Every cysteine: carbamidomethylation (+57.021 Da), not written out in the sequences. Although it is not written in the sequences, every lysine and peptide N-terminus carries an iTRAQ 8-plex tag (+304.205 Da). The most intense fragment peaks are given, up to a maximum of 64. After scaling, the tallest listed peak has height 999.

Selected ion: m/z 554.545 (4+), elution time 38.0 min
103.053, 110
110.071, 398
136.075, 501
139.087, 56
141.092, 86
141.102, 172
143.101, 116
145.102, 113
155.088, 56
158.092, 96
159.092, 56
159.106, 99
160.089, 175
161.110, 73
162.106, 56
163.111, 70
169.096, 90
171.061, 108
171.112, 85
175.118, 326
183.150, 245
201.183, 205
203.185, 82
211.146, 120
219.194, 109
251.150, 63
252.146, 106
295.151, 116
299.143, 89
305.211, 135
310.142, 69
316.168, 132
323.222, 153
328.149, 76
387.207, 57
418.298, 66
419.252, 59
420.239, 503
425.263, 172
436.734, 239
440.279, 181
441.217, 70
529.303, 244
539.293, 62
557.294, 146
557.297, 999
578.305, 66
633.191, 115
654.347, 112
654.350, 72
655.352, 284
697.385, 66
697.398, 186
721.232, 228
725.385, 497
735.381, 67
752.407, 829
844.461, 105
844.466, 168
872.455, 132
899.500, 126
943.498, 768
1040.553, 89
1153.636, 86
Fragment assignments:
175.118,y1 +R
425.263,y3 +LH
655.352,y5 +TE
752.407,y6 +P
420.239,b1 +D
557.297,b2 +H
654.350,b3 +P
725.385,b4 +A
872.455,b5 +F
436.734,b5^2
943.498,b6 +A
1040.553,b7 +P
1153.636,b8 +L
158.092,y1-17
295.151,y2-17
735.381,y6-17
539.293,b2-18
529.303,a2
697.398,a4
844.461,a5
141.102,internal PA-28
169.096,internal PA
183.150,internal PL-28
211.146,internal PL
251.150,internal LH
328.149,internal PTE
110.071,imm. H
136.075,imm. Y
305.211,intact tag
Putative peptide: DHPAFAPLYFPTELHR
Certainty: 99%
Other possibilities: none found
Theoretical neutral mass: 2214.1529 Da
Intensity explained: 68%
Cleavages seen: 12 of 15
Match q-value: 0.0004
Protein: Heme oxygenase 2 (Hmox2, O70252)
Residues: 89-104
Measured neutral mass: 2214.151 Da

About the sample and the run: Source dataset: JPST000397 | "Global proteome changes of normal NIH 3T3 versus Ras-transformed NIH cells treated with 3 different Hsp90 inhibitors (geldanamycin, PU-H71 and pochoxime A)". Source species: Mus musculus. Cleaved with trypsin. Instrument | TripleTOF 5600.